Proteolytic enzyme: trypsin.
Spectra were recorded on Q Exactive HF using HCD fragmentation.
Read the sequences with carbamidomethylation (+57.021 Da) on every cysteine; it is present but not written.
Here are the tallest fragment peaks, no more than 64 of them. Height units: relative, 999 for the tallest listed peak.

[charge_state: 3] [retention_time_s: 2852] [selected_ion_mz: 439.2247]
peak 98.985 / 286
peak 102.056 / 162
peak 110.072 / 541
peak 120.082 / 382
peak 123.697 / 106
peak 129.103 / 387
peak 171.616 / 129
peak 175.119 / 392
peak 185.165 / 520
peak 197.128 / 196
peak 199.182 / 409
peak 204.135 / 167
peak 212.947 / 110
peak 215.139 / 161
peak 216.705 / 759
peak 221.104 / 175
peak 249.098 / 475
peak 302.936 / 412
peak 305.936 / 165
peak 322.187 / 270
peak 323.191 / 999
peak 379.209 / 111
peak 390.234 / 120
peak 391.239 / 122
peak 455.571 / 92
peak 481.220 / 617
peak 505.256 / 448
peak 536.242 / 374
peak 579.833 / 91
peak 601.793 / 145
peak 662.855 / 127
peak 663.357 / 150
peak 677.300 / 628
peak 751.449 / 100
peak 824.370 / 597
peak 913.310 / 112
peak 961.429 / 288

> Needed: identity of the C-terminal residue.
Arginine (R)

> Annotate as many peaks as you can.
175.119 (y1 +R), 505.256 (y4 +GLC), 677.300 (y6 +GD), 824.370 (y7 +F), 961.429 (y8 +H), 481.220 (y8^2+), 601.793 (y10^2+ +LQ), 536.242 (y9-H2O^2+), 199.182 (a2), 379.209 (internal LQH), 110.072 (imm. H), 120.082 (imm. F)

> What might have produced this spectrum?
ILQHFGDGLCR
Assignment confidence: 0.99

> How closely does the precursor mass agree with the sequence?
Taking 439.2240 as the calculated m/z, the error equals +1.5 ppm.

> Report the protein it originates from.
Structure-specific endonuclease subunit MUS81 (MUS81, Q96NY9), residues 65 to 75.